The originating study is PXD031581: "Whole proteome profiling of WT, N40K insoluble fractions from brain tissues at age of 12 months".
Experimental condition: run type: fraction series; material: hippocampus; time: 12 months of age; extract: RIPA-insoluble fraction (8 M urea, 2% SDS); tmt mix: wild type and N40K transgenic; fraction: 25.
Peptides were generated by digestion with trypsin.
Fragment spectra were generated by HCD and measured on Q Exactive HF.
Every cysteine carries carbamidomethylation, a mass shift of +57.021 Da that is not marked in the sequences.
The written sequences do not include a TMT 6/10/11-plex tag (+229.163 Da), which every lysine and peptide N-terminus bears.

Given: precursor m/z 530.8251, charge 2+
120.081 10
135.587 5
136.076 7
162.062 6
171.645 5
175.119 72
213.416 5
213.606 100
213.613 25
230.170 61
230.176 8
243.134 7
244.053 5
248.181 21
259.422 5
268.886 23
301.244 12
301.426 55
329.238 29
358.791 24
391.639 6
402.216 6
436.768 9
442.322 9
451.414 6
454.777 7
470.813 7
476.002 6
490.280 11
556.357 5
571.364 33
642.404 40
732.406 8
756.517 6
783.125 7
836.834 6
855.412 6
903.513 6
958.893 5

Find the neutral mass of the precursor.
Mass (neutral) 1059.636 Da, computed as (m/z − 1.00728) × 2.

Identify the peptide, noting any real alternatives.
VLEAMLR
How sure: 95%

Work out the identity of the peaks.
175.119 y1, 230.170 cleaved tag, 301.244 a1, 329.238 b1, 402.216 y3-NH3, 442.322 b2, 490.280 y4, 571.364 b3, 642.404 b4, 732.406 y6

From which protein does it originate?
TELO2-interacting protein 1 homolog (Tti1, Q91V83), residues 717 to 723.

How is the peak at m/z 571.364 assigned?
The ion at m/z 571.364 is b3, corresponding to the first 3 residues (VLE), charge 1+.

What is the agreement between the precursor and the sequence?
The error is +4.1 ppm relative to the theoretical m/z of 530.8229.